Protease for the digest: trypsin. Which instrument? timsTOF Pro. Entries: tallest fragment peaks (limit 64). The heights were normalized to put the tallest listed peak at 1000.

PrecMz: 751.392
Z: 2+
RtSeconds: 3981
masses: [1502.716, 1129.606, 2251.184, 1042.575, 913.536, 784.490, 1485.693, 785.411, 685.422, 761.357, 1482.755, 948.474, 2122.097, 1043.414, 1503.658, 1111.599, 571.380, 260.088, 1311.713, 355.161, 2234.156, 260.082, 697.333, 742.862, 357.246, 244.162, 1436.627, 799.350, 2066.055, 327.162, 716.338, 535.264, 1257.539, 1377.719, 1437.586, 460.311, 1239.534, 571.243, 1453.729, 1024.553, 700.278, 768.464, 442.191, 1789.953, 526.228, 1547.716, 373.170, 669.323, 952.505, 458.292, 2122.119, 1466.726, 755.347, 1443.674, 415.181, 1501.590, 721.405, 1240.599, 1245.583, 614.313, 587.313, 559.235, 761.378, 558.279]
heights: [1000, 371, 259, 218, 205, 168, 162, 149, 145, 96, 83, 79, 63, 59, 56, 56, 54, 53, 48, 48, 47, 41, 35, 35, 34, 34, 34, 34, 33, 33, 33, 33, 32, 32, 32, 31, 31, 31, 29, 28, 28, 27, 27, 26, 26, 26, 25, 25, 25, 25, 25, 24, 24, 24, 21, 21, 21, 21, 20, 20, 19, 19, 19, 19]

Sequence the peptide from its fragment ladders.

The precursor at m/z 751.392, charge 2+, has a neutral mass of 1500.769 Da.

Reading from the C-terminal end, the y series starts at water plus a proton (19.018):
y2 244.162: +225.144 = a gap that fits K + P (order open)
y3 357.246: +113.084 = L/I
y4 458.292: +101.046 = T
y5 571.380: +113.088 = L/I
y6 685.422: +114.042 = N
y7 784.490: +99.068 = V
y8 913.536: +129.046 = E
y9 1042.575: +129.039 = E
y10 1129.606: +87.031 = S
Between the last y ion and the whole peptide (MH+): 372.17 = possibly W + W

With a proton (1.007) as the starting point, the b ladder from the N-terminus reads:
b 260.088: +259.081 = a gap that fits C(+57.02) + V, or M + Q (order open)
b 373.170: +113.082 = L/I

These singly charged ions give only part of the sequence: {259.081}LSEEVNLTL{225.144}. Any L could be I.

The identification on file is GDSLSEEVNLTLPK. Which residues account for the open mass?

259.081: GDS, 259.080 by calculation
225.144: PK, 225.148 by calculation
Total: 1500.767 Da calculated, 1500.769 Da from the precursor.

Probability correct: 99%
Annotation: y2 at 244.16, y3 at 357.25, y4 at 458.29, y5 at 571.38, y6 at 685.42, y7 at 784.49, y8 at 913.54, y9 at 1042.58, y10 at 1129.61, b3 at 260.09, b4 at 373.17, y9-18 at 1024.55, y10-18 at 1111.60, y12-18 at 1311.71, b4-18 at 355.16, b5-18 at 442.19, b6-18 at 571.24, b7-18 at 700.28, b8-18 at 799.35, b12-18 at 1240.60